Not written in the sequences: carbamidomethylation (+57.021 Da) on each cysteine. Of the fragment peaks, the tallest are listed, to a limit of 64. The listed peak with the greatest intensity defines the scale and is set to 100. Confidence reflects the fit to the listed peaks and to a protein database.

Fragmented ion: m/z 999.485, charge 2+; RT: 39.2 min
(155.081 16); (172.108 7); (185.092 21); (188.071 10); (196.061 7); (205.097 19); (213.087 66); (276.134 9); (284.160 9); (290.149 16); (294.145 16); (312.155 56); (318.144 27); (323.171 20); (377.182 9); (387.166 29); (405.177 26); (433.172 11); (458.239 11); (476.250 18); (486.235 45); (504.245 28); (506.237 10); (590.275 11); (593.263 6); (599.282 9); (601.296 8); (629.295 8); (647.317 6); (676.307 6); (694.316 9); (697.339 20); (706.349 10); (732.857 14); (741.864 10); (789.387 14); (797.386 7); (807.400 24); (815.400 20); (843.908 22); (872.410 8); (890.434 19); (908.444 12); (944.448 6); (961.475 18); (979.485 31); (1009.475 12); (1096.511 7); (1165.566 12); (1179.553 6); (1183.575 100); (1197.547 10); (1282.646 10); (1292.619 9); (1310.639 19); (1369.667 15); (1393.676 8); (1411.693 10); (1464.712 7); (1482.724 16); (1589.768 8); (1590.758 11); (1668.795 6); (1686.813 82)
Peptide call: DPVPGYSVPAAEHSTITAW
Match probability: 99%
Elemental formula: C91H132N22O29
Monoisotopic mass: 1996.9531 Da
Share of listed intensity explained: 54%
Measured neutral mass: 1996.955 Da
Assignments:
205.097 y1+
276.134 y2+
377.182 y3+
944.448 y8+
1282.646 y12+
1369.667 y13+
1589.768 y15+
1686.813 y16+
843.908 y16++
213.087 b2+
312.155 b3+
629.295 b6+
815.400 b8+
1183.575 b12+
1668.795 y16-H2O+
294.145 b3-H2O+
797.386 b8-H2O+
1165.566 b12-H2O+
185.092 a2+
284.160 a3+
601.296 a6+
155.081 internal PG
318.144 internal PGY
405.177 internal PGYS
504.245 internal PGYSV
506.237 internal PAAEH

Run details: The sample analysed here came from Homo sapiens. Sample conditions: run type: fraction series; strain: MHCC97H; material: cells; health: hepatocellular carcinoma; method: Q Exactive, data-dependent LC-MS/MS; fraction: fraction 4. Fragmentation: HCD.